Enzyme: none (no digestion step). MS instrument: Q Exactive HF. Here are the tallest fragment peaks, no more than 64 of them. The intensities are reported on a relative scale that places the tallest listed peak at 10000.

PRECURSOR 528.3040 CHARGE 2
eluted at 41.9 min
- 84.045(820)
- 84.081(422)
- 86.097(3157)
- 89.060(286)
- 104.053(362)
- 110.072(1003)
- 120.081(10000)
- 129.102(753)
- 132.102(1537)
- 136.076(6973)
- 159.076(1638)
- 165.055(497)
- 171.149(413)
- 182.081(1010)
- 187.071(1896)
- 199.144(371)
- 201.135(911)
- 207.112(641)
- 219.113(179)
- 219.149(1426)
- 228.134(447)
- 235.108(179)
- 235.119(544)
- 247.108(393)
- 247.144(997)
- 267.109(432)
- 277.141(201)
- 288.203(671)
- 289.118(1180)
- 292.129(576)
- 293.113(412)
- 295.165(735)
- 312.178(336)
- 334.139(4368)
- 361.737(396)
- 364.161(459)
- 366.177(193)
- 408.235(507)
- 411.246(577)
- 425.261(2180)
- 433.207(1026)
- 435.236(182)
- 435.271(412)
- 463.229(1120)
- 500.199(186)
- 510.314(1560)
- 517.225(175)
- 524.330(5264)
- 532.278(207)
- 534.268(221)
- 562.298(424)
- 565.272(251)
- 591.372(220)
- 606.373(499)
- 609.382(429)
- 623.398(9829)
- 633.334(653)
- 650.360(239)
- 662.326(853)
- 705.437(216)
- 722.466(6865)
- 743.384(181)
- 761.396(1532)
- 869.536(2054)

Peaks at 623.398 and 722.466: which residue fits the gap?
Spacing 99.068 -> valine (V), residue mass 99.068.

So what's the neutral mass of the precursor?
From (m/z − 1.00728) × 2 we get 1054.593 Da.

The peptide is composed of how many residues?
9 residues in total.

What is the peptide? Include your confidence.
DAFVVVHRI
Assignment confidence: 99%

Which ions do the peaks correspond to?
immonium F	120.08
y5	623.40
y6	722.47
y4	524.33
b3	334.14
immonium L/I	86.10
y3	425.26
y7	869.54
b2	187.07
a2	159.08
y1	132.10
int FV-CO	219.15
b4	433.21
immonium H	110.07
int FV	247.14
y2	288.20
y3-NH3	408.24
y5-NH3	606.37
int VV-CO	171.15
y7++	435.27
y6++	361.74
int VV	199.14
y6-NH3	705.44
b5	532.28
int AF	219.11

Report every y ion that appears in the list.
y1, y2, y3, y4, y5, y6 and y7.

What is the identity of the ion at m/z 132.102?
The m/z 132.102 peak is y1, meaning the last residue (I), charge 1+.